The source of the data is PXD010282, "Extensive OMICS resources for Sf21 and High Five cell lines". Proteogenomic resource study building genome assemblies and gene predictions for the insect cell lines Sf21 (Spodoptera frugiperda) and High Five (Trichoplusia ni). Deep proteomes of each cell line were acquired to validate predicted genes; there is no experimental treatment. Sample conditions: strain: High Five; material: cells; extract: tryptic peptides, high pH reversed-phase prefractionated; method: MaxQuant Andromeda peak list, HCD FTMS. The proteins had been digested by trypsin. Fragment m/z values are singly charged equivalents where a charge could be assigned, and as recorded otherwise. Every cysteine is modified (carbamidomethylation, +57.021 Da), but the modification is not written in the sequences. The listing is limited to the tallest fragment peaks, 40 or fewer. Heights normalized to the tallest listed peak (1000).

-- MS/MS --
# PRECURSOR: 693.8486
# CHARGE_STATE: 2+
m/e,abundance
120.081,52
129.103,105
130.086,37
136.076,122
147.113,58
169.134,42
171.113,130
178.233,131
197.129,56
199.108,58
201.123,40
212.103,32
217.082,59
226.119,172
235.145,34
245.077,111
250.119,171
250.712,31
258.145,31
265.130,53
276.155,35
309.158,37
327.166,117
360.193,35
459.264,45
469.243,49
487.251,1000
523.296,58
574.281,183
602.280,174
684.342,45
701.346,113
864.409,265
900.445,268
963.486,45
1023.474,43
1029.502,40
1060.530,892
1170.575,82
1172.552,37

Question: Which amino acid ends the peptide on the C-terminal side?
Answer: That is lysine (K).

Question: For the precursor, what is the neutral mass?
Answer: The m/z less the proton mass (1.00728), all multiplied by 2, is 1385.683 Da.

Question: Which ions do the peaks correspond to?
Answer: y1-H2O (129.10), y1-NH3 (130.09), Imm-Y (136.08), y1 (147.11), internal PV-CO (169.13), a2 (171.11), internal PV (197.13), b2 (199.11), internal PN (212.10), internal PQ (226.12), y2-H2O (258.15), y2 (276.16), b3-H2O (309.16), b3 (327.17), internal PVY (360.19), y4-H2O (469.24), y4 (487.25), y5 (602.28), y6 (701.35), y7 (864.41), b8 (900.45), y8 (963.49), y9 (1060.53), y10-H2O (1170.58)

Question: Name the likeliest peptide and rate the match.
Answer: TPQPVYVDPNEK [very high, 99%]

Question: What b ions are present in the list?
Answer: b2, b3 and b8.

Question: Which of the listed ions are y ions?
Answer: y1, y2, y4, y5, y6, y7, y8 and y9.

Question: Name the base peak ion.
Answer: m/z 487.251 is labelled y4, which refers to the last 4 residues (PNEK), charge 1+.

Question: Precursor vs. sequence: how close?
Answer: Against the calculated m/z of 693.8486, the error is 0.0 ppm.